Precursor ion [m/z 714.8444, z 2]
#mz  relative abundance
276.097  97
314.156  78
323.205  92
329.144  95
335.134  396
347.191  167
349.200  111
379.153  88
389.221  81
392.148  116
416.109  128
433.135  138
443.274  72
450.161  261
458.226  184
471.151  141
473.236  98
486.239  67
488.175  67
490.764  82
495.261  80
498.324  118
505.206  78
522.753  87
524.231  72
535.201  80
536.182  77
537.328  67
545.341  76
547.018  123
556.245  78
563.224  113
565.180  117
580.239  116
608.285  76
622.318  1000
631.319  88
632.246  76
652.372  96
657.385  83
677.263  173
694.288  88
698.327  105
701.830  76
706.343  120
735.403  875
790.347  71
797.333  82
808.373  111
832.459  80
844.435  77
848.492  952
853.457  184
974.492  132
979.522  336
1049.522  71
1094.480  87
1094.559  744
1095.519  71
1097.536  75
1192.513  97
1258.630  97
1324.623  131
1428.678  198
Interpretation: NGYDMLIFQAEK
Est. probability: 99%
Modified residues: none; Formula: C64H97N15O20S; Calculated mass: 1427.6755 Da; Error: -0.9 ppm; Matched intensity: 55%; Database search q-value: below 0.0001; Neutral mass: 1427.674 Da; Order taken from the database: N1-Y3, F8-Q9, A10-K12
Explained peaks: 622.318 y5 | 848.492 y7 | 735.403 y6 | 1094.559 y9 | 335.134 b3 | 979.522 y8 | 450.161 b4 | 1428.678 p | 458.226 y4-NH3 | 677.263 b6-NH3 | 347.191 y3 | 433.135 b4-NH3 | 329.144 int. QAE | 694.288 b6 | 790.347 b7-NH3

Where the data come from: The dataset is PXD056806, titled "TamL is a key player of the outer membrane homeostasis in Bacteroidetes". Species sampled: Flavobacterium johnsoniae. The sample: medium: CYE medium. Proteins were proteolysed with trypsin. Instrument of acquisition: timsTOF Pro.